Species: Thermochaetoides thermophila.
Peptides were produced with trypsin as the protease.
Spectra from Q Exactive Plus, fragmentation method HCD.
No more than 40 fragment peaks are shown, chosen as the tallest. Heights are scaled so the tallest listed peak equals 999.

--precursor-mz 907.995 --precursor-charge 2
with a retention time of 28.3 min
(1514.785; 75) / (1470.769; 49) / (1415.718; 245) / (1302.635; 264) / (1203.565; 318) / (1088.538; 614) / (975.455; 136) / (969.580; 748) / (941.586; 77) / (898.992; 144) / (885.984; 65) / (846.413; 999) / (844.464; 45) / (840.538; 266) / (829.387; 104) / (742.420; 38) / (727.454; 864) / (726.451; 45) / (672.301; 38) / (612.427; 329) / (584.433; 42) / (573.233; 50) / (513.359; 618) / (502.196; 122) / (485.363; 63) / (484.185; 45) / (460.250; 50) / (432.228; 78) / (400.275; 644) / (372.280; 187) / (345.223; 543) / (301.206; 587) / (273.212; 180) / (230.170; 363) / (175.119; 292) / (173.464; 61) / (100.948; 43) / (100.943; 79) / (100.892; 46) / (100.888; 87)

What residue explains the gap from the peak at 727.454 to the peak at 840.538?
Observed difference: 113.084. Matching residue: leucine or isoleucine (L/I). Residue mass: 113.084.

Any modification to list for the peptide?
Yes. Mods: a TMT 6/10/11-plex tag on the N-terminus.

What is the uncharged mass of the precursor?
1813.975 Da, which is the difference m/z − 1.00728 multiplied by 2.

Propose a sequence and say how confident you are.
* (tmt)-AVLVDLEPGTMDAVR (confidence 0.99)

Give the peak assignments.
y(1)	175.12
intact tag	230.17
a(1)	273.21
b(1)	301.21
y(3)	345.22
a(2)	372.28
b(2)	400.28
y(4)	460.25
a(3)	485.36
internal-PGTMD	502.20
b(3)	513.36
internal-PGTMDA	573.23
a(4)	584.43
b(4)	612.43
b(5)	727.45
y(8)-NH3	829.39
b(6)	840.54
y(8)	846.41
precursor-H2O^2+	898.99
a(7)	941.59
b(7)	969.58
y(9)	975.46
y(10)	1088.54
y(11)	1203.57
y(12)	1302.64
y(13)	1415.72
b(12)	1470.77
y(14)	1514.79